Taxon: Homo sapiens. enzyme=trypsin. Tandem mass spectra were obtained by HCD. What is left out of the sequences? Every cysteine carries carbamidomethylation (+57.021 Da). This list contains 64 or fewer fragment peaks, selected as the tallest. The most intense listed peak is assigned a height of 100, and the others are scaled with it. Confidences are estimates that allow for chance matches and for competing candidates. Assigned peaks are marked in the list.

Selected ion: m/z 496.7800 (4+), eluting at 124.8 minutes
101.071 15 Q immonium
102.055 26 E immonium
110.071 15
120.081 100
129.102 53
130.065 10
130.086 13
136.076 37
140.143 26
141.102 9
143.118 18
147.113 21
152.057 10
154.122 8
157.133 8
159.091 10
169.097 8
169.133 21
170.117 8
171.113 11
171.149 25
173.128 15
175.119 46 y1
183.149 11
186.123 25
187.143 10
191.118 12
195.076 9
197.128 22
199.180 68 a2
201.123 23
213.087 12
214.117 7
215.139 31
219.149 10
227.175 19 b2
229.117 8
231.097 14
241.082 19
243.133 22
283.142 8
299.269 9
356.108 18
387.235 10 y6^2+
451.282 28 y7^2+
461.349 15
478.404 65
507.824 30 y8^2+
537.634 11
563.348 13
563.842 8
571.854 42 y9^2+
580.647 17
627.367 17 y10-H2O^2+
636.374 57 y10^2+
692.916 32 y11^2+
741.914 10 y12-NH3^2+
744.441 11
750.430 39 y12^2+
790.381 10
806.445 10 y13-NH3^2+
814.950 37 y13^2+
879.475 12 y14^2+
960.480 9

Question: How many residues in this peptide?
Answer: A total of 16 residues.

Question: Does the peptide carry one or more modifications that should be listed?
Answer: None.

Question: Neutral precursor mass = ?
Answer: Taking the proton mass 1.00728 off the m/z and then multiplying by 4 gives 1983.091 Da.

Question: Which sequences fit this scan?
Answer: ILEEDLEQIKLSLRER, probability 0.90

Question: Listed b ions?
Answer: b2.

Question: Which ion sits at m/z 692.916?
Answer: m/z 692.916 corresponds to y11^2+, i.e. the last 11 residues (LEQIKLSLRER), charge 2+.

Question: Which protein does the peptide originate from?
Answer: Centrosome-associated protein CEP250 (CEP250, Q9BV73), residues 1680 to 1695.